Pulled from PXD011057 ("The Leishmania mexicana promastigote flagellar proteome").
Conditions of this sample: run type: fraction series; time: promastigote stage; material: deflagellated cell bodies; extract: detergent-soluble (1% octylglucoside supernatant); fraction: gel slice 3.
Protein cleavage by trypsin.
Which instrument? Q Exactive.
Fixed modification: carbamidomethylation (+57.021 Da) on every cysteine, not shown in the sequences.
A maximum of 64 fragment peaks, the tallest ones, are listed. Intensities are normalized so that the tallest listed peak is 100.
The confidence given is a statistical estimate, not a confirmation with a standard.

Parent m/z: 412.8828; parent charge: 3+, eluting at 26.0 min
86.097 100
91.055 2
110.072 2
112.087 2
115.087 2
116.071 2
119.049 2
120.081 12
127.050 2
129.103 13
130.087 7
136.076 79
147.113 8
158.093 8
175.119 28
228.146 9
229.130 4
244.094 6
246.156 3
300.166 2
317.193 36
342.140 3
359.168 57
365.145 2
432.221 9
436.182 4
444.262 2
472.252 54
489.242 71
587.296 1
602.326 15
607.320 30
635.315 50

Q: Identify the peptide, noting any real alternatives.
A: RSDLYIGDAAR
Conf.: 99%

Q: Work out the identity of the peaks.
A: 86.097 immonium L/I, 136.076 immonium Y, 489.242 y5, 359.168 b3, 472.252 b4, 635.315 b5, 317.193 y3, 607.320 a5, 175.119 y1, 602.326 y6, 228.146 y2-H2O, 432.221 y4, 158.093 y1-NH3, 244.094 int(GDA), 229.130 y2-NH3, 246.156 y2, 342.140 b3-NH3, 112.087 immonium R-NH3, 300.166 y3-NH3

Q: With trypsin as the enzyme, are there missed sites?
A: 1 altogether: after R1.

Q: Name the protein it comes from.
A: Uncharacterized protein (LMXM_34_4710, E9B700), residues 68 to 78.